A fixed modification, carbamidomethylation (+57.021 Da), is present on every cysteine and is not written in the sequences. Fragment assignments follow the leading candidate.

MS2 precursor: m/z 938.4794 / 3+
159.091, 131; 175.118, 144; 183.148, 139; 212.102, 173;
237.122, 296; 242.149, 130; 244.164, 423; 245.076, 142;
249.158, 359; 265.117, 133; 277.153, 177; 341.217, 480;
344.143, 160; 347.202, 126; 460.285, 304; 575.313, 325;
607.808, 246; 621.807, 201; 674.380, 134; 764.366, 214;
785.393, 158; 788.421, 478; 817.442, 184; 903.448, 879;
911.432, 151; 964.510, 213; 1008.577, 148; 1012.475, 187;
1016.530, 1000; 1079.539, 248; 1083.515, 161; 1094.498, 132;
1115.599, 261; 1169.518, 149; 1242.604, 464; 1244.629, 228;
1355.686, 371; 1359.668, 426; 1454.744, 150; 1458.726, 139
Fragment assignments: y1 +R (175.12), y3 +AT (347.20), y4 +L (460.29), y5 +D (575.31), y6 +V (674.38), y7 +N (788.42), y8 +D (903.45), y9 +L (1016.53), y10 +V (1115.60), y12 +DE (1359.67), y13 +V (1458.73), b3 +LAG (242.15), b10 (964.51), b11 +D (1079.54), b12 +Y (1242.60), b12²⁺ (621.81), b13 +L (1355.69), b14 +V (1454.74), b15²⁺ +D (785.39), int DE (245.08), int YL-CO (249.16), int YL (277.15), int VDE (344.14)
Call: LAGINASHLSDYLVDEVLDNVDLATR
Est. probability: 99%
Chemical formula: C122H197N33O43 | Theoretical neutral mass: 2812.4243 Da | Bond coverage: 16 of 25 | Observed mass: 2812.416 Da | Order not fixed by the main ion series: L1-G3, I4-S10, A24-T25

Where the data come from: Enzyme used for proteolysis: trypsin. The fragmentation method was HCD, and the measurements were made on Orbitrap Fusion Lumos.